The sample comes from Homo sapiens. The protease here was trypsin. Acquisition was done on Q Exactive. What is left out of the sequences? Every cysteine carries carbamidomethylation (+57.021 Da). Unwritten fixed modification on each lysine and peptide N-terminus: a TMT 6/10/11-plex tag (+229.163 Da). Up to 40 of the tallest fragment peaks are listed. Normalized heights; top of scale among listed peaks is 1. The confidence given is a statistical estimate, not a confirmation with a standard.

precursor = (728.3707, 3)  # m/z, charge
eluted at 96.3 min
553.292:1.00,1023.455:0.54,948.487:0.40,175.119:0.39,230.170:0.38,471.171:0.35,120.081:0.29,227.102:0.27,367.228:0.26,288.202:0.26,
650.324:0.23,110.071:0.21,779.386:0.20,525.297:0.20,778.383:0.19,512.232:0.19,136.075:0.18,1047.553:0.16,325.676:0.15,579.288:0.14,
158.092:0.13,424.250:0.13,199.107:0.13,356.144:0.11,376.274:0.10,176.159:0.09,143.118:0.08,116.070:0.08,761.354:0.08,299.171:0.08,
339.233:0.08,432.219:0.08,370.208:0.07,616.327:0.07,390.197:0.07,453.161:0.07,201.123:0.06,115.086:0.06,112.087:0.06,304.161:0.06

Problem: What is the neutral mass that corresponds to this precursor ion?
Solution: It comes to 2182.090 Da, via (m/z − 1.00728) × 3.

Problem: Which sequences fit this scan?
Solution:
- HGEPEEDIVGLQAFQER: 0.99

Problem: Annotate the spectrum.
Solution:
- 110.071: imm(H)
- 112.087: imm(R-NH3)
- 120.081: imm(F)
- 158.092: y1-NH3
- 175.119: y1
- 199.107: internal EP-CO
- 227.102: internal EP
- 230.170: whole tag
- 299.171: internal GLQ
- 304.161: y2
- 325.676: b4++
- 339.233: a1
- 356.144: internal EPE
- 367.228: b1
- 370.208: internal GLQA
- 390.197: b5++
- 424.250: b2
- 432.219: y3
- 471.171: internal PEED
- 512.232: b7++
- 525.297: a3
- 553.292: b3
- 579.288: y4
- 650.324: y5
- 761.354: y6-NH3
- 778.383: y6
- 779.386: b5
- 948.487: y8
- 1023.455: b7
- 1047.553: y9

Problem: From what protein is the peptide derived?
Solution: Nuclear pore complex protein Nup155 (NUP155, O75694), residues 952 to 968.

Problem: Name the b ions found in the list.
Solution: b1, b2, b3, b4, b5 and b7.